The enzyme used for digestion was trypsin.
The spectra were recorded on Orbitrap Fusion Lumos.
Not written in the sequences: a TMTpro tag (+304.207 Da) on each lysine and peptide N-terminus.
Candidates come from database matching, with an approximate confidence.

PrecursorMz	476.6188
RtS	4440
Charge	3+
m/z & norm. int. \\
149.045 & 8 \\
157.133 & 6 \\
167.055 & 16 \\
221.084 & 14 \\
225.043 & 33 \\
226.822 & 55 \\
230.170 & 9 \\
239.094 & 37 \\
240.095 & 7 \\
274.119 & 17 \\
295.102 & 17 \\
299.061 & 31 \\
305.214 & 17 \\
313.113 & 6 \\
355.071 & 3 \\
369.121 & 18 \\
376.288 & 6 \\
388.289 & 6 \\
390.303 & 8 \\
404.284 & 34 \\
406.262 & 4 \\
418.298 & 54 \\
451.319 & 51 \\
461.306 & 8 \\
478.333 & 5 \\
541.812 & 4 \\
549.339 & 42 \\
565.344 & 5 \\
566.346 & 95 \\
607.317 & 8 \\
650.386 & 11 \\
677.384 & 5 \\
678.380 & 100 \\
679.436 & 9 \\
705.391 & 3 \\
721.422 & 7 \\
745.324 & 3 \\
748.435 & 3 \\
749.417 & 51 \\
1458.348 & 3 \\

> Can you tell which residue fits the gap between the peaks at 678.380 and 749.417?
Subtraction gives 71.037, which matches the residue mass of alanine (A) (71.037).

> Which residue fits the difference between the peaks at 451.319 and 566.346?
The peaks are 115.027 apart, matching aspartate (D) with residue mass 115.027.

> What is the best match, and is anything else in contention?
1) LMEALDK, probability 98%

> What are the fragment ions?
305.21 = tag ion, 390.30 = a1, 418.30 = b1, 451.32 = y1, 549.34 = b2, 566.35 = y2, 650.39 = a3, 678.38 = b3, 679.44 = y3, 721.42 = a4, 749.42 = b4

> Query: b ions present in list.
b1, b2, b3 and b4.